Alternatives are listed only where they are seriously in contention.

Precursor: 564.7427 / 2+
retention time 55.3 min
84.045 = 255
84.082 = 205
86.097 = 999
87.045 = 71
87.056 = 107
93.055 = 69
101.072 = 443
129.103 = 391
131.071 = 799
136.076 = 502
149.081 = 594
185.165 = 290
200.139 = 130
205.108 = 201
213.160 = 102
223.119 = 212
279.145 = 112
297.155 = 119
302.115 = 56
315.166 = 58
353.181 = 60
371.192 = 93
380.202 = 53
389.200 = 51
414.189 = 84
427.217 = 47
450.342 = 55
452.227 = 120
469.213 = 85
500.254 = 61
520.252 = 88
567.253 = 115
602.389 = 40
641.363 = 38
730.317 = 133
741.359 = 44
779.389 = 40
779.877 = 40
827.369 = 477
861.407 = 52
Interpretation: (ac)-MQPYDYNR (very strong, 99%)
Modifications: acetylation on the N-terminus
Chemical formula: C49H69N13O16S
Theoretical neutral mass: 1127.4706 Da
Precursor error: +0.2 ppm
Cleavages seen: 4 of 7
Source protein: Protein transport protein Sec24A (PF3D7_1361100, C0H5J6)
Protein positions: 1-8
Species: Plasmodium falciparum
Measured neutral mass: 1127.471 Da
Residues the ladder does not order: M1-Q2, Y6-R8
Assigned peaks:
ion	m/z
imm Q-NH3	84.045
imm N	87.056
imm Q	101.072
imm Y	136.076
b2+	302.115
y6++	414.189
y3+	452.227
y7-H2O++	469.213
y4+	567.253
y5+	730.317
y6+	827.369

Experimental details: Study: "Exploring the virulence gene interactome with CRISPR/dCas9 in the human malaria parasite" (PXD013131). Sample source (organism): Plasmodium falciparum 3D7. The sample: strain: 3D7. The proteins underwent trypsin digestion. Spectra were recorded on Q Exactive HF-X using HCD fragmentation.